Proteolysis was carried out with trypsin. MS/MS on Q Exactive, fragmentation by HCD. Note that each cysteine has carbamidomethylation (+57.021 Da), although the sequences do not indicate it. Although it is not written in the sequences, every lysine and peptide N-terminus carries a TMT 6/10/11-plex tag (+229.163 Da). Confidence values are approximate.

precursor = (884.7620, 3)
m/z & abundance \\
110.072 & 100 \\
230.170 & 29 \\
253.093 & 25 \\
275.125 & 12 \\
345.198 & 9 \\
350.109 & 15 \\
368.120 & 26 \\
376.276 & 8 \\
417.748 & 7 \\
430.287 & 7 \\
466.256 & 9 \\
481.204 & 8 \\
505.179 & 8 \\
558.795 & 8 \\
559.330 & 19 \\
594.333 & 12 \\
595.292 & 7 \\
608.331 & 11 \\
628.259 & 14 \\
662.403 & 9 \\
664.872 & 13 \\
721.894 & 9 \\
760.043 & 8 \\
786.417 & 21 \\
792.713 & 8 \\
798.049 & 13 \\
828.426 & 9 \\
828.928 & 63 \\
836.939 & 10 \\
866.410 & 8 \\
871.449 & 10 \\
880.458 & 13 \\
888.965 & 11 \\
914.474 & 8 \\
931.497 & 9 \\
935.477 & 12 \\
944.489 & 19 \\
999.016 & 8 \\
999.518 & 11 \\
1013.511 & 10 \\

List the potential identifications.
TVETRDGQVINETSQHHDDLE, almost certain

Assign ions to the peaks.
110.072 → imm H
230.170 → tag ion
368.120 → int(HDD)
253.093 → int(HD)
786.417 → b12++
559.330 → b3
944.489 → b15++
628.259 → y5
880.458 → b14++
664.872 → b10++
935.477 → b15-H2O++
275.125 → int(HH)
608.331 → b9++
836.939 → b13++
871.449 → b14-H2O++
466.256 → b6++
721.894 → b11++
828.426 → b13-NH3++
481.204 → int(HDDL)
505.179 → int(HHDD)
558.795 → b8++
914.474 → b6-NH3
430.287 → b2

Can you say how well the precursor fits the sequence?
Expected m/z 884.7615; deviation +0.6 ppm.

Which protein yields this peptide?
Vimentin (Vim, P20152), residues 446 to 466.

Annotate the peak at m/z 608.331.
You are looking at b9++ at m/z 608.331, which corresponds to the first 9 residues (TVETRDGQV), charge 2+.

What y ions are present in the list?
y5.